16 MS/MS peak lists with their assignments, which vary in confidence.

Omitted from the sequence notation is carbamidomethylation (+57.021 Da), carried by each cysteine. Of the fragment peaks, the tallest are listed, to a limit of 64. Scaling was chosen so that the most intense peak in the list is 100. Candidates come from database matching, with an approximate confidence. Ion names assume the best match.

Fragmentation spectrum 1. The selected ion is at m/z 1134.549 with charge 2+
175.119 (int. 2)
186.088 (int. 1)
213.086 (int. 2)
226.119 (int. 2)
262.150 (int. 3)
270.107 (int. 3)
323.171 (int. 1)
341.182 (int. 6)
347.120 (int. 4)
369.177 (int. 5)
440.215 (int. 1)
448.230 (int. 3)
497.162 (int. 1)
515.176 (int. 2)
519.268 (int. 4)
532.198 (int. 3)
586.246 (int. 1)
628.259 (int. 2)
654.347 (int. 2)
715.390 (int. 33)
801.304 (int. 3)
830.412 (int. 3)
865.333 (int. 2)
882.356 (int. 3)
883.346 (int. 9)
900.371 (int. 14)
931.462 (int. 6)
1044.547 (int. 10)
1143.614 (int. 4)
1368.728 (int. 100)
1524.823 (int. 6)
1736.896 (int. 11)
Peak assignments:
mz,ion
175.12,y1
186.09,b2
213.09,internal DP
226.12,internal PQ
262.15,y2
270.11,internal GDP
347.12,internal SSGD
369.18,internal PDGV
448.23,y3
515.18,b6-NH3
519.27,y4
532.20,b6
654.35,internal PQVLTD
715.39,y6
801.30,b9
830.41,y7
882.36,b10-H2O
883.35,b10-NH3
900.37,b10
931.46,y8
1044.55,y9
1143.61,y10
1368.73,y12
1524.82,y14
1736.90,y16
Hits:
1. ANSSGDPDGVPQVLTDPVAWSR (near certain)
From protein: Uncharacterized protein (NVIE_026590, A0A060HNA2)

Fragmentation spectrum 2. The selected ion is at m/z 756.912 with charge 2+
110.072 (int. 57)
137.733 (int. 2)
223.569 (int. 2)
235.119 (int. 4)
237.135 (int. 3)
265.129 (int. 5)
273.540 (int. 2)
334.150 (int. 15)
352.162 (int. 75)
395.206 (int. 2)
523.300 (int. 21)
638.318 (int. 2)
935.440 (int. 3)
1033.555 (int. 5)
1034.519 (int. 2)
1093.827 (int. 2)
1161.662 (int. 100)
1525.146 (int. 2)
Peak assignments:
mz,ion
110.07,imm. H
235.12,internal HP
237.14,internal VH
334.15,b3-H2O
352.16,b3
523.30,y4
638.32,y5
1161.66,y10
Hits:
1. DVHPTIIVDGYRK (very likely)
From protein: Archaeal thermosome (thsA, A0A060HVX6)

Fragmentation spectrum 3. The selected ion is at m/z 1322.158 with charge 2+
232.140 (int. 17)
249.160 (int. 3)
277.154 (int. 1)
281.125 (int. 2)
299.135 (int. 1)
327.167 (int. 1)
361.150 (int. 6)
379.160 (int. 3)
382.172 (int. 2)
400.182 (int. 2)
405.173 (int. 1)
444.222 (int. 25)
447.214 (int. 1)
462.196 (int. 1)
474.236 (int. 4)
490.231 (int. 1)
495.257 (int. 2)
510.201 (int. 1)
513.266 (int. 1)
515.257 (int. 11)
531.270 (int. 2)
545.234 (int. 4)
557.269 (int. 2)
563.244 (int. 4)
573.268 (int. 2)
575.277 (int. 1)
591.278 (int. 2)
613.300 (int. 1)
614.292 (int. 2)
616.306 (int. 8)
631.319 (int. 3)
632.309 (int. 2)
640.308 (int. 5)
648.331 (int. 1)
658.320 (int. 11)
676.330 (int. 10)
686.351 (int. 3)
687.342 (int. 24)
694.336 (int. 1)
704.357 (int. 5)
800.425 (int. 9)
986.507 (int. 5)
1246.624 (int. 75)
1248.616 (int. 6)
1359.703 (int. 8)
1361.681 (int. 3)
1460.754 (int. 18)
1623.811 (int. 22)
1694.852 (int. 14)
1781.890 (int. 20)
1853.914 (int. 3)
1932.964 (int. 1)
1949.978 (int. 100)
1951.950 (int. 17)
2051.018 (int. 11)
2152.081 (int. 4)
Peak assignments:
mz,ion
232.14,y2
249.16,a2
277.15,b2
327.17,internal PASA
379.16,internal YGGT
444.22,y4
474.24,b5-H2O
490.23,internal PASAY
515.26,y5
575.28,b6-H2O
591.28,internal PASAYT
616.31,y6
676.33,b7-H2O
687.34,y7
694.34,b7
800.43,y8
986.51,y9
1246.62,y11
1359.70,y12
1460.75,y13
1623.81,y14
1694.85,y15
1781.89,y16
1932.96,y18-NH3
1949.98,y18
2051.02,y19
2152.08,y20
Hits:
1. IYGGTTTPASAYTLPYWIATAPDGR (near certain)
From protein: Putative streptogramin lyase (NVIE_003330, A0A060HCR5)

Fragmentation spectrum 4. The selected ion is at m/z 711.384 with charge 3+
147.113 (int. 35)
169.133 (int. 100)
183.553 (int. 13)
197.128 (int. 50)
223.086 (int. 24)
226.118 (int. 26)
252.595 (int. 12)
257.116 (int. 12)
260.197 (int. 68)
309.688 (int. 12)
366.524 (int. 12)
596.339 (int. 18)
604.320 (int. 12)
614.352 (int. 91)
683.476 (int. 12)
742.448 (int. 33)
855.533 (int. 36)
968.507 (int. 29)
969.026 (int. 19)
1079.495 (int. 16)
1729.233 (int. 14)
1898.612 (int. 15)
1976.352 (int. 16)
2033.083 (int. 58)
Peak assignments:
mz,ion
147.11,y1
169.13,a2
197.13,b2
226.12,internal PQ
260.20,y2
596.34,y6-H2O
614.35,y6
742.45,y7
855.53,y8
968.51,y18++
2033.08,y19
Hits:
1. VPPQYAGQSYSVIKPAGELK (very likely)
From protein: Putative ribosome maturation protein SDO1 (NVIE_000230, A0A060HKU3)

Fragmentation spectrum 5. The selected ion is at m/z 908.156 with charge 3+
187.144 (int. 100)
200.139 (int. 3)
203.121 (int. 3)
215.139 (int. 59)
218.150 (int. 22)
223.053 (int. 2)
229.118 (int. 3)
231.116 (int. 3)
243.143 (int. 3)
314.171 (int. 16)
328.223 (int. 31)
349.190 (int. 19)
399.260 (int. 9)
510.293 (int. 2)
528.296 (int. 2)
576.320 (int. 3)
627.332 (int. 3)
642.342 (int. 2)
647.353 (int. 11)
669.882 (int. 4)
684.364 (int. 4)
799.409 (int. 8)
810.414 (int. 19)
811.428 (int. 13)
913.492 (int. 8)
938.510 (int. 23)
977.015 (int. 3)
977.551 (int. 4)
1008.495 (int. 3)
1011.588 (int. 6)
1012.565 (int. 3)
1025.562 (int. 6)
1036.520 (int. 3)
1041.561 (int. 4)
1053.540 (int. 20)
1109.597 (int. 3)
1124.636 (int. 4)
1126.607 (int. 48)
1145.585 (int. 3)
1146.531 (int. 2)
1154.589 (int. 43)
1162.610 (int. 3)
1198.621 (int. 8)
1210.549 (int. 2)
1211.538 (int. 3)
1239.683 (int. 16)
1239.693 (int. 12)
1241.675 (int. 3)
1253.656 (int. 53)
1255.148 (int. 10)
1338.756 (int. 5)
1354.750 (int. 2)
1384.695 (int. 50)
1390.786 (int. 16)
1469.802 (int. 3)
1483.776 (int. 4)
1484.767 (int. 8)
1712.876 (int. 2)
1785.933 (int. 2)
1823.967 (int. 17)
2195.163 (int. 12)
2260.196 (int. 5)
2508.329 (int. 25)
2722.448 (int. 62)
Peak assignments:
mz,ion
187.14,a2
200.14,y2-H2O
203.12,internal VM-CO
215.14,b2
218.15,y2
229.12,internal LD
231.12,internal VM
243.14,internal NK
314.17,internal LAE
328.22,b3
349.19,y3
399.26,b4
510.29,b5-H2O
528.30,b5
576.32,y5
627.33,y11++
642.34,b6
647.35,y6
669.88,b12++
810.41,y7
938.51,y8
977.02,y17++
1011.59,b9
1036.52,y9-NH3
1053.54,y9
1109.60,b10-NH3
1126.61,b10
1154.59,y10
1162.61,y20++
1239.69,b11
1253.66,y11
1338.76,b12
1384.70,y12
1469.80,b13
1483.78,y13
2195.16,y19
2508.33,y22
2722.45,p
Hits:
1. TILAENKQLDLVMVTDKYANIMAK (near certain)
From protein: Putative signal transduction response regulator, receiver domain (NVIE_0132, A0A060HFD6)

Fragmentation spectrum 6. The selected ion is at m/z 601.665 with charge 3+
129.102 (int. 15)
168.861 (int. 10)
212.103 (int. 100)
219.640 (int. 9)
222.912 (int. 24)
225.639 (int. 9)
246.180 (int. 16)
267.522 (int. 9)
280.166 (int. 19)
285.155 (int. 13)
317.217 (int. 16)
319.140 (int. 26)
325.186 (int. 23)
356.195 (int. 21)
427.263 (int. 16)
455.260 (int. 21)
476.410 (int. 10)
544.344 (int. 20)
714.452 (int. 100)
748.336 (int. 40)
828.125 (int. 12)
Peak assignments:
mz,ion
129.10,y1-H2O
212.10,internal PN
246.18,y2
285.16,internal GNI
317.22,y3
319.14,b3
325.19,internal PNL
544.34,y6
714.45,y8
748.34,b7-NH3
Hits:
1. FGNIDAFPNLLGGGLAVK (very likely)
From protein: Heat shock protein Hsp20 (hsp20-4, A0A060HNB5)

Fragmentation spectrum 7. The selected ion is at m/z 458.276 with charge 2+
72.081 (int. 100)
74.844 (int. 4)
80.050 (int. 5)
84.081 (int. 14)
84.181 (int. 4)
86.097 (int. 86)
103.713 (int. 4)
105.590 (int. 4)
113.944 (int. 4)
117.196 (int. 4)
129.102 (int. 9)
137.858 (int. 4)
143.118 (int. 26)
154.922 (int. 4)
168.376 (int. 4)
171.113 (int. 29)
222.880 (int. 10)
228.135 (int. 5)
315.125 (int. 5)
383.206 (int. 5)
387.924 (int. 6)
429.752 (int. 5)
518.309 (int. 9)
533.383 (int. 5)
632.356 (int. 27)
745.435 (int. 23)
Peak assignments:
mz,ion
72.08,imm. V
86.10,imm. L/I
143.12,a2
171.11,b2
228.14,internal LN
518.31,y4
632.36,y5
745.44,y6
Hits:
1. VALNLVMR (very likely)
From protein: Nicotinate-nucleotide pyrophosphorylase [carboxylating] (nadC, A0A060HLV6)

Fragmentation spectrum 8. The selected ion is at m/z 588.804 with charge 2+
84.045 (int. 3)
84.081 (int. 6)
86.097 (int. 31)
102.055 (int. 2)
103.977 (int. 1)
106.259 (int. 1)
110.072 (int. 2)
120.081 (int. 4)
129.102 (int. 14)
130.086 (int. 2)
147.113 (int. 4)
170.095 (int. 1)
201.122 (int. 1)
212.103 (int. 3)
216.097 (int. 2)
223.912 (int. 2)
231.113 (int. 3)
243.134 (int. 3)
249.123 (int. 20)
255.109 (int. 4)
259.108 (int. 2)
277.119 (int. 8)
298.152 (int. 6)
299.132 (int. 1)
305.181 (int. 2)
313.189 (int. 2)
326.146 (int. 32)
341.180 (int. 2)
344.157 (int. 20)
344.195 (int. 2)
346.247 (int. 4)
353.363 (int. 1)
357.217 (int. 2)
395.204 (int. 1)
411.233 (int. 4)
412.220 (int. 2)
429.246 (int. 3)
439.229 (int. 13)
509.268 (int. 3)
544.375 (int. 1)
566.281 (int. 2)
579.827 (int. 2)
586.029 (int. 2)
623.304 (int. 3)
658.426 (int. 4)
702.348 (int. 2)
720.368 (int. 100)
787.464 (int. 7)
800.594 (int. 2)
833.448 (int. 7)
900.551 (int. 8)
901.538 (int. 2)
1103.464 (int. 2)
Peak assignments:
mz,ion
84.08,imm. K-NH3
86.10,imm. L/I
120.08,imm. F
129.10,y1-H2O
130.09,y1-NH3
147.11,y1
212.10,internal PGG
216.10,b3
255.11,b4-H2O
305.18,y3
326.15,b5-H2O
344.16,b5
344.20,y4-H2O
439.23,b6-H2O
509.27,y5
623.30,y7
702.35,y8-H2O
720.37,y8
833.45,y9
Hits:
1. GGTGAIPGGFGTGK (near certain)
From protein: A-type ATP synthase subunit A (atpA, A0A060HN08)

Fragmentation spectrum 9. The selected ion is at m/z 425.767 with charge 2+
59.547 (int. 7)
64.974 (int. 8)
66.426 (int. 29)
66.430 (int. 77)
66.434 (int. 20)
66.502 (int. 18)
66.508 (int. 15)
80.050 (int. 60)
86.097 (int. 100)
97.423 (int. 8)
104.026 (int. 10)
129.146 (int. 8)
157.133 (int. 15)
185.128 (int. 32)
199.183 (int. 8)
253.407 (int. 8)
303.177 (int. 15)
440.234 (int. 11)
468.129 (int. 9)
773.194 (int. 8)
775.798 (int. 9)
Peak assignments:
mz,ion
86.10,imm. L/I
157.13,a2
185.13,b2
303.18,y3
440.23,y4
Hits:
1. IALLHGAR (very likely)
From protein: ferredoxin--NADP(+) reductase (NVIE_017400, A0A060HS70)

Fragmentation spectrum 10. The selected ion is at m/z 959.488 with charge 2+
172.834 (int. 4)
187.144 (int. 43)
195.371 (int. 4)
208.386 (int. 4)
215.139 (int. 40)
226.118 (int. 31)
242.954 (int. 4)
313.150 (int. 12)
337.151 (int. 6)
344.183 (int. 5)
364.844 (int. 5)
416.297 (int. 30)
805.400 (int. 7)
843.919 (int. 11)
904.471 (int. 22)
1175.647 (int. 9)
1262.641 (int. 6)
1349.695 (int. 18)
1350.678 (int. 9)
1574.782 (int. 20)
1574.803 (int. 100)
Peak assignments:
mz,ion
187.14,a2
215.14,b2
226.12,internal PQ
313.15,internal PQS
344.18,b3
416.30,y3
805.40,y6
843.92,y15-NH3++
904.47,y7
1262.64,y11
1349.70,y12
1574.80,y14
Hits:
1. TLEPQSSTGIVCNDLRK (very likely)
From protein: SpaA-like prealbumin fold domain-containing protein (NVIE_030270, A0A060HLB2)

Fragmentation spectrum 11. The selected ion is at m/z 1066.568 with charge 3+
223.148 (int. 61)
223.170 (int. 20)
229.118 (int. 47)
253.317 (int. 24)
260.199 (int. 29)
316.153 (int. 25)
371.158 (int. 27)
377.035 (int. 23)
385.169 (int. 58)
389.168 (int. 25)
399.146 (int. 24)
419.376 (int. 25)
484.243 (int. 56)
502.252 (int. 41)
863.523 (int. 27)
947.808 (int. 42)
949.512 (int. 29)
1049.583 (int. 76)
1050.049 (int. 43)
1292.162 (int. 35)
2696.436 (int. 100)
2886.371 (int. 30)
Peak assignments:
mz,ion
229.12,b2
260.20,y2
316.15,b3
385.17,b4-H2O
389.17,internal DSSV
484.24,b5-H2O
502.25,b5
863.52,y15++
1049.58,y19++
1292.16,y23++
2696.44,y24
Hits:
1. IDSSVIDELQGEADTREISLNVLVNQVLK (very likely)
From protein: Uncharacterized protein (NVIE_003980, A0A060HLY3)

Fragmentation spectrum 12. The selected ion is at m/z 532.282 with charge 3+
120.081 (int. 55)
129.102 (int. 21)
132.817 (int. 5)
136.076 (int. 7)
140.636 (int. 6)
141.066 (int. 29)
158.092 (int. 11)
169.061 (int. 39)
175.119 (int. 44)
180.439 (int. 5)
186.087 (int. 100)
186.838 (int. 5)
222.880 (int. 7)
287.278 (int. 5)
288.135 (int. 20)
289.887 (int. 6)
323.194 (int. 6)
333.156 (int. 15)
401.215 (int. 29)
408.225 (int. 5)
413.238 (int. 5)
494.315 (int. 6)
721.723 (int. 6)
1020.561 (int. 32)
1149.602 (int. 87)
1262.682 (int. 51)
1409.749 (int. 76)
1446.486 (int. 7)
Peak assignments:
mz,ion
120.08,imm. F
158.09,a2
169.06,b2-NH3
175.12,y1
186.09,b2
323.19,y5++
333.16,b3
1020.56,y8
1149.60,y9
1262.68,y10
1409.75,y11
Hits:
1. ANFLEFVEGKRER (near certain)
From protein: Myo-inositol-1-phosphate synthase (ino, A0A060HMU4)

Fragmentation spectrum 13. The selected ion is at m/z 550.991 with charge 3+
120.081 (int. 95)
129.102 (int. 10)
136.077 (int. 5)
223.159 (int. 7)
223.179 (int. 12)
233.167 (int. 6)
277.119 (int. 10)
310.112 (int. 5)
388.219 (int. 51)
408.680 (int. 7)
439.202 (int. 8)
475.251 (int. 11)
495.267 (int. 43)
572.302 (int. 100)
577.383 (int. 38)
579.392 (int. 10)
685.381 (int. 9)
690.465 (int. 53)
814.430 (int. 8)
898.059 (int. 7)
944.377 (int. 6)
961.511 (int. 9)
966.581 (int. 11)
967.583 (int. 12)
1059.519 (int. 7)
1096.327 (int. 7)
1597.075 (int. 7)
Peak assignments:
mz,ion
120.08,imm. F
129.10,y1-H2O
277.12,internal FE
388.22,y4
475.25,y5
572.30,y6
577.38,b5
685.38,y7
690.47,b6
814.43,y8
966.58,b8
967.58,b8 isotope
Hits:
1. RPIPLIFELPSPGSK (near certain)
From protein: Archaeal A1A0-type ATP synthase, subunit F (atpF, A0A060HNI0)

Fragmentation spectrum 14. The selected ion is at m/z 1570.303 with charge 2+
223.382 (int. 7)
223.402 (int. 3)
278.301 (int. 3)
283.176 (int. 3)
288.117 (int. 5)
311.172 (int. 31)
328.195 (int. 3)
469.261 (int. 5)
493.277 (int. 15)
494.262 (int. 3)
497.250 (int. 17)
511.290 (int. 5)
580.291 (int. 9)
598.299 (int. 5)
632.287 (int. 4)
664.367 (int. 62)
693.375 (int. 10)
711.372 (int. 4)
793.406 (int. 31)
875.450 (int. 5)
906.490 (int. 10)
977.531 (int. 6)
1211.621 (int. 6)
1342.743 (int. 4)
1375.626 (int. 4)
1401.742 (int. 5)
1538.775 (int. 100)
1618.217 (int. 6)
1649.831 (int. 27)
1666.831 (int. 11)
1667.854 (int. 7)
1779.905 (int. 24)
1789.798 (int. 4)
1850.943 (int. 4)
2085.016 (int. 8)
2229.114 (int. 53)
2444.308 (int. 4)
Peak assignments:
mz,ion
311.17,internal PNV
493.28,b5-H2O
494.26,b5-NH3
497.25,internal PNVW
511.29,b5
598.30,internal PNVWT
664.37,y6
793.41,y7
906.49,y8
977.53,y9
1211.62,y11
1538.78,y14
1649.83,y15-NH3
1666.83,y15
1779.91,y16
1850.94,y17
2085.02,y19
2229.11,y21
Hits:
1. SIPNVWTIGSSFALQPTEAYAIEPFATTK (very likely)
From protein: Methionine aminopeptidase (map, A0A060HI78)

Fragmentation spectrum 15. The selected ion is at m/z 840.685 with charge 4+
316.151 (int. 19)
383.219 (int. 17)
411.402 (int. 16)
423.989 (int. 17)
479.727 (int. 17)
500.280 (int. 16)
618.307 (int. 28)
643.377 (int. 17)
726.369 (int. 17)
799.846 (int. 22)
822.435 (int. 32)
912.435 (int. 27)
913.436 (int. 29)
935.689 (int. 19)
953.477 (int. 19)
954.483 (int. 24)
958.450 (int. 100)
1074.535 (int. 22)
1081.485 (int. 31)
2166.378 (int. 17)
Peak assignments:
mz,ion
383.22,y3
912.44,y16++
953.48,y17-NH3++
1081.49,y9
Hits:
1. LAISEVPTLAIDDVVILENSSVM[Oxidation]HDEAVAHR (toss-up)

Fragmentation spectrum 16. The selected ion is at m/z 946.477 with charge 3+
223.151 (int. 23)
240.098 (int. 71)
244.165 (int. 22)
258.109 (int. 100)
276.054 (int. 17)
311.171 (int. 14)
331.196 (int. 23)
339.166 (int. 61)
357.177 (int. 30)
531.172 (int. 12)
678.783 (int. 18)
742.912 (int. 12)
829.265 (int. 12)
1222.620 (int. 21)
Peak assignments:
mz,ion
240.10,b2-H2O
244.17,y2
258.11,b2
331.20,y3
339.17,b3-H2O
357.18,b3
1222.62,y12
Hits:
1. EQVINAATEAACMILHVDDIVAAASPK (toss-up)

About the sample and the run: The material is from Nitrososphaera viennensis EN76. The study examines how the soil ammonia-oxidizing archaeon Nitrososphaera viennensis responds to copper limitation induced by the chelator TETA. Transcriptomics compared copper-limited and copper-replete cultures. Proteomics covered only two copper-limited cultures harvested on day 13, with no control proteomes. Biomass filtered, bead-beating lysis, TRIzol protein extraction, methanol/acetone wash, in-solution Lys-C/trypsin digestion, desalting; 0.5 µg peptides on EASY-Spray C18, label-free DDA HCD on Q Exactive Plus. The peptides result from digestion with trypsin. Instrument | Q Exactive Plus. Processing: isotope clusters collapsed and converted to charge 1; other peaks left as measured.